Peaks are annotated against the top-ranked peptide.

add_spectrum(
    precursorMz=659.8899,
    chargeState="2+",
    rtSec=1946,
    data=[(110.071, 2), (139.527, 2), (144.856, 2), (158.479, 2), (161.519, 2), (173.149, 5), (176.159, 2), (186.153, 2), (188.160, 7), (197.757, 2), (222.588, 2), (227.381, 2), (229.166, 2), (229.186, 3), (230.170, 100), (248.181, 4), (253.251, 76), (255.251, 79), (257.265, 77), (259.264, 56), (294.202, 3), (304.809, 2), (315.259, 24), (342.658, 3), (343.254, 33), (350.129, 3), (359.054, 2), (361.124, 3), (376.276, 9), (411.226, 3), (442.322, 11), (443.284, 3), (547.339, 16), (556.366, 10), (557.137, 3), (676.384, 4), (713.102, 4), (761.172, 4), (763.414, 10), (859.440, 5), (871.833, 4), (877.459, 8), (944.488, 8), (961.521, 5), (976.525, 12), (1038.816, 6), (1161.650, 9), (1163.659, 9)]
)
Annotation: tag ion (230.170), a1 (315.259), b1 (343.254), y1 (376.276), b2 (442.322), y3 (547.339), b3 (556.366), y4 (676.384), y5 (763.414), y6-H2O (859.440), y6 (877.459), y7 (976.525)
Possible identities:
1. [TMT6plex]-IVNSEGNK[TMT6plex] (99%)
Mass error: -0.4 ppm
Cleavages seen: 6 of 7
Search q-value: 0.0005
Measured neutral mass: 1317.765 Da

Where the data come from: Sample origin: Lathyrus oleraceus subsp. oleraceus. Conditions of this sample: material: seed protein isolate. Peptides were generated by digestion with trypsin. For these measurements the instrument was Q Exactive.